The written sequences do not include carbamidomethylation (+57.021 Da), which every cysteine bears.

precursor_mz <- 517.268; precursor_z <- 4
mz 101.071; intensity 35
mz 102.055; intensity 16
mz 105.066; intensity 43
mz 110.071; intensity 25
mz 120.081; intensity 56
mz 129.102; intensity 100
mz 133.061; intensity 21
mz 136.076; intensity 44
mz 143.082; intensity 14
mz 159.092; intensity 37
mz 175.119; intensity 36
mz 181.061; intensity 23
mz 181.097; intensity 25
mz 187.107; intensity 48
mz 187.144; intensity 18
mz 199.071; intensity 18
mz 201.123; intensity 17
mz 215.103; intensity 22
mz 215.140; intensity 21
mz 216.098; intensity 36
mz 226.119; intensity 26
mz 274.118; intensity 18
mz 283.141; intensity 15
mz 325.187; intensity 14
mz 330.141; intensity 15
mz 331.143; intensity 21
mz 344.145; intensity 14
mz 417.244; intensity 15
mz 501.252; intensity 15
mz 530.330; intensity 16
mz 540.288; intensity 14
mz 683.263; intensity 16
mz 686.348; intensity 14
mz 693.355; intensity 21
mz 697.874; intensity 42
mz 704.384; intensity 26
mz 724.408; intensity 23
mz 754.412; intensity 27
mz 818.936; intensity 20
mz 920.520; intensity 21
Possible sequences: {"SQDVELGGDKELAGHILER": 0.90}
Theoretical neutral mass: 2065.0440 Da
Share of listed intensity explained: 31%
Cleavages seen: 8 of 18
Taxon: Mycobacterium tuberculosis
Observed mass: 2065.043 Da
What each peak is:
  175.12 y1
  417.24 y3
  530.33 y4
  724.41 y6
  697.87 y13^2+
  754.41 y14^2+
  818.94 y15^2+
  216.10 b2
  199.07 b2-NH3
  344.15 internal-DVE
  101.07 imm Q
  102.06 imm E
  110.07 imm H

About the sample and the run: Organisms in this study: Homo sapiens and Mycobacterium tuberculosis H37Rv. Conditions of this sample: material: exhaled breath condensate; extract: total protein, trypsin digest. The proteins were cleaved with trypsin. Instrument for these spectra: Q Exactive HF-X.